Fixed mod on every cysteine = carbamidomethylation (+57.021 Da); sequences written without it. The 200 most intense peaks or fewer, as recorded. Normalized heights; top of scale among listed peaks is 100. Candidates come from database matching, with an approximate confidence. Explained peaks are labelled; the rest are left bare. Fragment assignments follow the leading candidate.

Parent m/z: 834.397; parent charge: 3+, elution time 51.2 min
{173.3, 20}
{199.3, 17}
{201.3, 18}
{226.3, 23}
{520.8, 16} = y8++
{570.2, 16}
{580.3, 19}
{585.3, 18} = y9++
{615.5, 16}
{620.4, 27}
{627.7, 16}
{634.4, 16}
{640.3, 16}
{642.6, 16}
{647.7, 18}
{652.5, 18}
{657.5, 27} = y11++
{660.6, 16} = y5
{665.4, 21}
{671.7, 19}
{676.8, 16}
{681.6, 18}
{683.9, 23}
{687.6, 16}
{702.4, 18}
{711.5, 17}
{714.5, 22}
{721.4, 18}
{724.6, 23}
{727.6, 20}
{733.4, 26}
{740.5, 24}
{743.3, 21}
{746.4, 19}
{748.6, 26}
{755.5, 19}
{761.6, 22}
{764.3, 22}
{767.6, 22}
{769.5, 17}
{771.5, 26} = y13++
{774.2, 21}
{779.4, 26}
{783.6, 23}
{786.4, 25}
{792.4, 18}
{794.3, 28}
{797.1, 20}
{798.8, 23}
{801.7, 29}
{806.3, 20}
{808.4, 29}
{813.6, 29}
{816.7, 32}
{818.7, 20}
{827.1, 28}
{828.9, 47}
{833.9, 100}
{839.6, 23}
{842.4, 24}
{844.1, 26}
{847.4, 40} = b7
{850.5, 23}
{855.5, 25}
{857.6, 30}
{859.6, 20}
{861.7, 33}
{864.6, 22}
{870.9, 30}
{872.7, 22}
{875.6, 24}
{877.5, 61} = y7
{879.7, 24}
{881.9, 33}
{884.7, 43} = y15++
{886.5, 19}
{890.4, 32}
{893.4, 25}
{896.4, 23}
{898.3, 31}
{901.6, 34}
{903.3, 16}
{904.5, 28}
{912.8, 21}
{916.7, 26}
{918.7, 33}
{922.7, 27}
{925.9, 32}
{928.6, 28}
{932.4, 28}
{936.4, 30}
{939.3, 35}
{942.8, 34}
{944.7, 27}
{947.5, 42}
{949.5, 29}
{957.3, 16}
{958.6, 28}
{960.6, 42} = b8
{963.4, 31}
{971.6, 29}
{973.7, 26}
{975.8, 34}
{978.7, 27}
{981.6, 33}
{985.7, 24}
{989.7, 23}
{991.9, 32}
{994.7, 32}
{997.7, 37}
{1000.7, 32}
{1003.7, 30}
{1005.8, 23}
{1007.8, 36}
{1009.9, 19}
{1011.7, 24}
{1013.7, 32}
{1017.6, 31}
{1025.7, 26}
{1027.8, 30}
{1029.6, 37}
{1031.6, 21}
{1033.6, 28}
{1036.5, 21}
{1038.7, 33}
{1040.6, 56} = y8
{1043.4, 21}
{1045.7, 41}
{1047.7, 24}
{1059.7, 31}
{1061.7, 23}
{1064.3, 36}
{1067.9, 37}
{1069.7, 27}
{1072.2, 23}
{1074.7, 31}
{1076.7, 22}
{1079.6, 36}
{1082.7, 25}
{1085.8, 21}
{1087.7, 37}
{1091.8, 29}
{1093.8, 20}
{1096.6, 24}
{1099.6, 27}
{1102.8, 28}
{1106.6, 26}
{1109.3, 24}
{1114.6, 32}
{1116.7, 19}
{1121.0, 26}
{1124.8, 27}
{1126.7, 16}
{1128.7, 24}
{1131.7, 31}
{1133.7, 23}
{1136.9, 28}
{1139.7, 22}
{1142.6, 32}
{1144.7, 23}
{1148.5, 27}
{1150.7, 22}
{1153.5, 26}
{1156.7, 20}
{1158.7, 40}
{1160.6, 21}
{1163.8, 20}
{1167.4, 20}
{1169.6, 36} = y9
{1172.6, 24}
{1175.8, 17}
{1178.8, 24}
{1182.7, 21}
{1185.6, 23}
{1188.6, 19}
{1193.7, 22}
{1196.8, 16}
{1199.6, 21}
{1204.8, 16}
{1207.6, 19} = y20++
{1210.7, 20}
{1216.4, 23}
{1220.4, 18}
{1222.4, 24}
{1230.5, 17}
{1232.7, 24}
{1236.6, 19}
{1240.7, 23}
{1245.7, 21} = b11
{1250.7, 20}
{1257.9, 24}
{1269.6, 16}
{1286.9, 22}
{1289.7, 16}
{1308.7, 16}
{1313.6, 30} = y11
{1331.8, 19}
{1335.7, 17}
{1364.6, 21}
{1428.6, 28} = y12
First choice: SMQCKVILLDGSEYGCEVEKR
Assignment confidence: 0.98
Other possibilities: none in contention
Molecular formula: C104H173N29O36S3; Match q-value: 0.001; Protein: Band 4.1-like protein 3 isoform X1 (EPB41L3, A0A6J0TT08); Residues: 113-133; Protein's organism: Pogona vitticeps; Precursor neutral mass: 2500.169 Da; Stretches of unproven order: M2-V6, G15-C16, E17-R21

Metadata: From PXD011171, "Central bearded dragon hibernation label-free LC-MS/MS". In terms of species, the sample is from Pogona vitticeps. The protein sample was treated with trypsin for digestion. MS/MS acquired on Orbitrap Fusion Lumos. The fragment scans are low resolution (about ±0.5 m/z).